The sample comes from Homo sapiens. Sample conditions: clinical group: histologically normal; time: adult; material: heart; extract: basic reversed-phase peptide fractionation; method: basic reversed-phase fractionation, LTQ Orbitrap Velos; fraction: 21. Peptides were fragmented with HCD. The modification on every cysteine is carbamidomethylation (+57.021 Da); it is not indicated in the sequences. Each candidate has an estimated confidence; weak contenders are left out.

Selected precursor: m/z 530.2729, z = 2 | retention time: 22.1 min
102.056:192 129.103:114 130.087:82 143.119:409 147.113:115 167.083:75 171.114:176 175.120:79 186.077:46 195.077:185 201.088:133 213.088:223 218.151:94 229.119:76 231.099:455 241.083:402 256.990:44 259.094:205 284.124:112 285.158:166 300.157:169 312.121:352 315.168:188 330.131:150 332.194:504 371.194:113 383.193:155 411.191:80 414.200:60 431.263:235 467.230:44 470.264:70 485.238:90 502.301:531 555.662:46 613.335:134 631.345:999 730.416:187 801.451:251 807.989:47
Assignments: 147.113 -> y1 +K, 218.151 -> y2 +A, 332.194 -> y3 +N, 431.263 -> y4 +V, 502.301 -> y5 +A, 631.345 -> y6 +E, 730.416 -> y7 +V, 801.451 -> y8 +A, 259.094 -> b2 +EE, 330.131 -> b3 +A, 129.103 -> y1-H2O, 130.087 -> y1-NH3, 315.168 -> y3-NH3, 613.335 -> y6-H2O, 241.083 -> b2-H2O, 312.121 -> b3-H2O, 411.191 -> b4-H2O, 102.056 -> a1, 231.099 -> a2, 143.119 -> internal AV-CO, 171.114 -> internal AV, 201.088 -> internal EA, 229.119 -> internal VE, 285.158 -> internal AVN, 300.157 -> internal EAV, 371.194 -> internal AVEA, 414.200 -> internal EAVN
Match: EEAVEAVNAK
Reliability: 99%
Mods: none
Theoretical neutral mass: 1058.5244 Da
Error: +6.5 ppm
Matched intensity: 84%
Measured neutral mass: 1058.531 Da
Order not shown by the fragments: none